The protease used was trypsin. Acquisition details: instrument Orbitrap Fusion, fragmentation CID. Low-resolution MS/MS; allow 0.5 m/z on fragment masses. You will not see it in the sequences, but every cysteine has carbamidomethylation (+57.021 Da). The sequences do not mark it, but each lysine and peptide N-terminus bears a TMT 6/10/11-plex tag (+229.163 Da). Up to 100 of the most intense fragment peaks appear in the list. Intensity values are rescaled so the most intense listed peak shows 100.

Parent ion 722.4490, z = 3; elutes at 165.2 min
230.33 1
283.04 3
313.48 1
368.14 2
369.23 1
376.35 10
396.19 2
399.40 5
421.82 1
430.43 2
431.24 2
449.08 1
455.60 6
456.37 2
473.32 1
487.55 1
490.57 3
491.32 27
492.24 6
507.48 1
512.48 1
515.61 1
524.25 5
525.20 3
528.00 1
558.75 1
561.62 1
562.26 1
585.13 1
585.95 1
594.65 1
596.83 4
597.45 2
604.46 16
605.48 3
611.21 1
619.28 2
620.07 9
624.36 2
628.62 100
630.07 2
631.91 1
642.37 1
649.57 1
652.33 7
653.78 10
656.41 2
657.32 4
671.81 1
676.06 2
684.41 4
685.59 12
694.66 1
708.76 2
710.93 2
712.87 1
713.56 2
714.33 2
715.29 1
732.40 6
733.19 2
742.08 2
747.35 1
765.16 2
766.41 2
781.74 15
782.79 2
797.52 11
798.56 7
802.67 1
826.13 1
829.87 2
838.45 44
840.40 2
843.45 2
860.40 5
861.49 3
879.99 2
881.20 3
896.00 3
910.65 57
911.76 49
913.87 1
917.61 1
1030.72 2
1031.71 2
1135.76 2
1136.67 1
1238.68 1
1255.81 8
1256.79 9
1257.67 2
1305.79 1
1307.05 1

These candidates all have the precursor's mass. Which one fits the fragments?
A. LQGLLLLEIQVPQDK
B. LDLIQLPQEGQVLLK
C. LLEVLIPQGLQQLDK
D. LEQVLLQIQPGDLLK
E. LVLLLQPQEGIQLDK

Choose C, LLEVLIPQGLQQLDK. For the b and y ions, the match counts are 6 for A, 5 for B, 19 for C, 2 for D and 9 for E.

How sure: near certain
Peak labels:
376.35: y1
491.32: y2
492.24: y2 13C
596.83: b9^2
604.46: y3
605.48: y3 13C
628.62: y9^2
653.78: b10^2
684.41: b4
732.40: y4
781.74: b12^2
797.52: b5
798.56: b5 13C
838.45: b13^2
860.40: y5
861.49: y5 13C
910.65: b6
1135.76: b8
1136.67: b8 13C
1255.81: y9